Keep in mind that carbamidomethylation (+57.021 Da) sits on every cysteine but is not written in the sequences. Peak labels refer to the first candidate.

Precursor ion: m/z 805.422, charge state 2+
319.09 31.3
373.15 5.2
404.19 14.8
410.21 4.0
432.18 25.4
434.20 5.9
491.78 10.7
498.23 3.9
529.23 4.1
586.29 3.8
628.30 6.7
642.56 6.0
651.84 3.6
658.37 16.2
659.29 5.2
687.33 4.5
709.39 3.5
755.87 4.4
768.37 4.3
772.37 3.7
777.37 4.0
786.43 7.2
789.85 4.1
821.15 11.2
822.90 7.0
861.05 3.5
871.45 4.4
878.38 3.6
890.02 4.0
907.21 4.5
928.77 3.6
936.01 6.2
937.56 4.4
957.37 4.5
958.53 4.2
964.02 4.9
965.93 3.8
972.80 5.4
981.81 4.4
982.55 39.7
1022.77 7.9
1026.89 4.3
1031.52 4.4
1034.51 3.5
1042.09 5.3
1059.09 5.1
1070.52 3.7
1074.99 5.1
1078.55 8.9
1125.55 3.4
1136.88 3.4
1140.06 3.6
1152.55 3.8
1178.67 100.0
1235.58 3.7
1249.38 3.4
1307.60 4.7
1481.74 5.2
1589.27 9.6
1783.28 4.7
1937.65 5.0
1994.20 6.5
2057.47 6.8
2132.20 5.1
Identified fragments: 658.37 (y5+), 786.43 (y6+), 982.55 (y8+), 491.78 (y8++), 1178.67 (y10+), 319.09 (b2+), 432.18 (b3+), 529.23 (b4+), 628.30 (b5+), 1031.52 (b9-H2O+), 404.19 (a3+)
Top hit: [Acetyl]-M[Oxidation]EIPVPVQPSWLR (99%)
Modifications: acetylation on the N-terminus and oxidation on M1 | Cleavages seen: 6 of 12 | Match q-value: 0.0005 | Protein's organism: Homo sapiens | Measured neutral mass: 1608.829 Da | Order taken from the database: M1-E2, P6-V7, P9-R13

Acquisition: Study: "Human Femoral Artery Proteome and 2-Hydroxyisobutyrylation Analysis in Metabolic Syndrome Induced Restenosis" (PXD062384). In terms of species, the sample is from Homo sapiens. Cleavage enzyme: trypsin. MS instrument: timsTOF Pro. Fragment m/z values are singly charged equivalents where a charge could be assigned, and as recorded otherwise.